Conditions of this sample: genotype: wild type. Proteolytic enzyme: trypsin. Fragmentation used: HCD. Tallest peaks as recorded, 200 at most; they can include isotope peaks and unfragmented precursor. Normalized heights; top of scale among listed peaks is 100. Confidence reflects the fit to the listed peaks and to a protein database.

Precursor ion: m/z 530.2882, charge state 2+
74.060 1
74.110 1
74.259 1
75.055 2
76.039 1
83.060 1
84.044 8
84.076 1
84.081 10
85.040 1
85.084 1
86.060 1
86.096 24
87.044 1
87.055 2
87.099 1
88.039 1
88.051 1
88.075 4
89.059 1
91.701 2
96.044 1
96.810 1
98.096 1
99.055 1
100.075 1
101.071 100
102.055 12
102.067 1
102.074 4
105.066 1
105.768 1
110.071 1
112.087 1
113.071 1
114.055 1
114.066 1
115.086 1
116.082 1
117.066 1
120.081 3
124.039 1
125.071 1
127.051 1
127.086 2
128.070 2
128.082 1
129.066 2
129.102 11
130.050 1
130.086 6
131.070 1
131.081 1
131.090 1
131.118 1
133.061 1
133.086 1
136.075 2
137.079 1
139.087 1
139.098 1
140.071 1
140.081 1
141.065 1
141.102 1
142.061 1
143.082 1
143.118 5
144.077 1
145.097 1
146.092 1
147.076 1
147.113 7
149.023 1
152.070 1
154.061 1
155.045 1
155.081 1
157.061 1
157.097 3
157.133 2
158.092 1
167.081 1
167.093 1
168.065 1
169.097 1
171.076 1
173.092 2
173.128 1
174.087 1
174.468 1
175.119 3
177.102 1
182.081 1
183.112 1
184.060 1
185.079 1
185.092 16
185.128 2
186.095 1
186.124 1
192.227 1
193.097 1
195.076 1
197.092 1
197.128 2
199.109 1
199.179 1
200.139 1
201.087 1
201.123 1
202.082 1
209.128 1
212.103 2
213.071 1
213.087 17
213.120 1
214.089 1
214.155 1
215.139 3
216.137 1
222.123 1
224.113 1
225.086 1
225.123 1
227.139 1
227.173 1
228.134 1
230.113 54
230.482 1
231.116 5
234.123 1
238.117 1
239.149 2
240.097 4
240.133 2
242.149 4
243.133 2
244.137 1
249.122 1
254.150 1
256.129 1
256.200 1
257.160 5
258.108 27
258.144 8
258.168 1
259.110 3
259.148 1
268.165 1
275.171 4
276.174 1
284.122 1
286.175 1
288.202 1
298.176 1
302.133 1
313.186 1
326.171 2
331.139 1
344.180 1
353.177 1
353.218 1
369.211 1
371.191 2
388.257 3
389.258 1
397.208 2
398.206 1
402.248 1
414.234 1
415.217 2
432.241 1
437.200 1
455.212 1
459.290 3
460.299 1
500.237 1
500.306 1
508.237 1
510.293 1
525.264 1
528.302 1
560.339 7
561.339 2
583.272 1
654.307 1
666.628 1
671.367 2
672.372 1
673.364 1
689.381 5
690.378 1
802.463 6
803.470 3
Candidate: [Carbamidomethyl]-AELETALQK 85%
Modified residues: carbamidomethylation on the N-terminus; Calculated mass: 1058.5608 Da; Explained intensity: 70%; Cleavages seen: 8 of 8; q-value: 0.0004
Peak labels: 147.11 -> y1, 275.17 -> y2, 388.26 -> y3, 459.29 -> y4, 560.34 -> y5, 689.38 -> y6, 802.46 -> y7, 129.07 -> b1, 258.11 -> b2, 371.19 -> b3, 500.24 -> b4, 129.10 -> y1-18, 130.09 -> y1-17, 257.16 -> y2-18, 258.14 -> y2-17, 671.37 -> y6-18, 240.10 -> b2-18, 353.18 -> b3-18, 583.27 -> b5-18, 654.31 -> b6-18, 101.07 -> a1, 230.11 -> a2, 145.10 -> internal TA-28, 155.08 -> internal TA-18, 157.13 -> internal AL-28, 173.09 -> internal TA, 185.13 -> internal AL, 214.16 -> internal LQ-28, 215.14 -> internal EL-28, 225.12 -> internal EL-18, 242.15 -> internal LQ, 243.13 -> internal EL, 268.17 -> internal TAL-18, 284.12 -> internal ETA-18, 286.18 -> internal TAL, 302.13 -> internal ETA, 313.19 -> internal ALQ, 326.17 -> internal LET-18, 344.18 -> internal LET, 414.23 -> internal TALQ, 415.22 -> internal LETA, 74.06 -> imm T, 84.04 -> imm E-18, 84.08 -> imm K-17, 86.10 -> imm L/I, 102.06 -> imm E, 85.08 -> imm K-17 iso1, 87.10 -> imm L/I iso1, 102.07 -> a1 iso1, 131.09 -> y1-17 iso1, 231.12 -> a2 iso1, 244.14 -> internal EL iso1, 259.11 -> b2 iso1, 259.15 -> y2-17 iso1, 276.17 -> y2 iso1, 389.26 -> y3 iso1, 561.34 -> y5 iso1, 672.37 -> y6-18 iso1, 690.38 -> y6 iso1, 803.47 -> y7 iso1